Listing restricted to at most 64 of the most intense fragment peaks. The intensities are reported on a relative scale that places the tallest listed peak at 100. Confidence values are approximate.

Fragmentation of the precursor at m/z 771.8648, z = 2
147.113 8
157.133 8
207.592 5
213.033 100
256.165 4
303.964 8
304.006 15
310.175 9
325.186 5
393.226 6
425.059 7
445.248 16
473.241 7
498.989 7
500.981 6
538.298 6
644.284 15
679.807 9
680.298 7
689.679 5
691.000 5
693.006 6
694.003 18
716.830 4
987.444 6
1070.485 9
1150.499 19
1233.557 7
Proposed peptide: AIAHYEQAADYYK [99%]
Modified residues: none
Chemical formula: C71H99N17O22
Calculated monoisotopic mass: 1541.7151 Da
Mass error: -0.0 ppm
Explained intensity: 33%
Cleavages seen: 7 of 12
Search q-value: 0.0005
Observed mass: 1541.715 Da
Order not fixed by the main ion series: A1-I2, E6-D10
Assignments: 147.113 = y1+, 310.175 = y2+, 473.241 = y3+, 987.444 = y8+, 1150.499 = y9+, 644.284 = y10++, 679.807 = y11++, 256.165 = b3+, 393.226 = b4+, 1070.485 = b10+, 1233.557 = b11+, 157.133 = a2+

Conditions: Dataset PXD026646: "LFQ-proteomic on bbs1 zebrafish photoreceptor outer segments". Sampled organism(s): Danio rerio. Sample conditions: material: photoreceptor outer segments (retina); genotype: wild type sibling; time: adult, 5 months; extract: sucrose gradient enriched outer segments. Digestion: trypsin. Data were collected with HCD fragmentation on Q Exactive HF.